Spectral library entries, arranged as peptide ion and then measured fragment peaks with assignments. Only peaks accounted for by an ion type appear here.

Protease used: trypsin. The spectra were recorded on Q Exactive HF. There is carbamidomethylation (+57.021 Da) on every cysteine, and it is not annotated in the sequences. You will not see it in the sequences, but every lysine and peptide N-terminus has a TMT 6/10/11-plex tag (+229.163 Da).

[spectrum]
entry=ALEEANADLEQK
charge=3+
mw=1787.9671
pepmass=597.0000
- 102.0558 (16) imm E
- 158.0927 (6) int AN-CO
- 186.0879 (15) int AN
- 230.1709 (100) whole tag
- 243.1352 (5) int LE
- 301.2079 (18) b1
- 376.2767 (64) y1
- 414.2931 (15) b2
- 487.3083 (13) y2-NH3
- 504.3358 (41) y2
- 543.3337 (26) b3
- 633.3779 (24) y3
- 672.3790 (52) b4
- 743.4134 (31) b5
- 746.4599 (6) y4
- 857.4559 (15) b6
- 1026.4875 (5) b8-NH3
- 1043.5276 (20) b8
Confidence: firm, 99%

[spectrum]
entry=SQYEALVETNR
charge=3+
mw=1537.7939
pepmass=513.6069
- 102.0557 (58) imm E
- 136.0762 (100) imm Y
- 158.0929 (15) y1-NH3
- 175.1195 (39) y1
- 201.1240 (11) int VE-CO
- 229.1186 (5) int VE
- 230.1709 (41) whole tag
- 272.1365 (15) y2-NH3
- 317.2025 (22) b1
- 390.2106 (47) y3
- 417.2671 (9) a2
- 445.2623 (94) b2
- 501.2431 (11) y4-H2O
- 519.2535 (61) y4
- 580.3299 (19) a3
- 608.3259 (52) b3
- 618.3232 (66) y5
- 709.3721 (17) a4
- 731.4043 (25) y6
- 737.3684 (91) b4
- 780.4087 (11) a5
- 802.4432 (22) y7
- 808.4060 (57) b5
Confidence: firm, 99%